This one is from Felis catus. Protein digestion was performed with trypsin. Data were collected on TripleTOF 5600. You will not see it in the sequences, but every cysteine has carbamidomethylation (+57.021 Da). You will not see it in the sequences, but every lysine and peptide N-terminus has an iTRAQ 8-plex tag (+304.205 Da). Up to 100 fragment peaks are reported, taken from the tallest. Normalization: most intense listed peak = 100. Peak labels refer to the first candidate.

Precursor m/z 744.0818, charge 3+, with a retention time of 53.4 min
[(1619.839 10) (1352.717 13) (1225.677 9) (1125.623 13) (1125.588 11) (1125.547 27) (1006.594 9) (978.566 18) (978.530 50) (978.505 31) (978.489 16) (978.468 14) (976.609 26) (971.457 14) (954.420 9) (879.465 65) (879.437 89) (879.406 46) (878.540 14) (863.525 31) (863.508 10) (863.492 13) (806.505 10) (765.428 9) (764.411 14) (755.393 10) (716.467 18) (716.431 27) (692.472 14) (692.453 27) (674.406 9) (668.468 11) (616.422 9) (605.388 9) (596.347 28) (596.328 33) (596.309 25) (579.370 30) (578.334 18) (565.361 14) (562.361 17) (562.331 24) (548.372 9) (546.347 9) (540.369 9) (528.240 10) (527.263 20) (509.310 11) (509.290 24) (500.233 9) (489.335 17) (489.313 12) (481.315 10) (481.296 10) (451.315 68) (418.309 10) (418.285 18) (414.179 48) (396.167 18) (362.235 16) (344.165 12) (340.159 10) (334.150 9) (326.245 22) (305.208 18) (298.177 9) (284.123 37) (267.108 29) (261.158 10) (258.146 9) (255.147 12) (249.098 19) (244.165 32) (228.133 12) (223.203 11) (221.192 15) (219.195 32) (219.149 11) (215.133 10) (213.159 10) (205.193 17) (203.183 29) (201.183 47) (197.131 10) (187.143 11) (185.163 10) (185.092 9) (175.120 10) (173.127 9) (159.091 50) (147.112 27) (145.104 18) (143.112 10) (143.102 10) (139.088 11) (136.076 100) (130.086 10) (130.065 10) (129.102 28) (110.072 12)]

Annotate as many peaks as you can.
- 159.091: W immonium
- 284.123: PAD internal
- 362.235: b1
- 451.315: y1
- 481.315: a2
- 509.310: b2
- 562.361: y2-NH3
- 578.334: b3-H2O
- 579.370: y2
- 596.328: b3
- 692.453: y3
- 764.411: b5
- 878.540: y4
- 879.465: b6
- 978.530: b7
- 1006.594: y5
- 1125.588: b8
- 1352.717: b10

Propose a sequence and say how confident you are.
GFSPADVFVQWLQK (confident, 99%)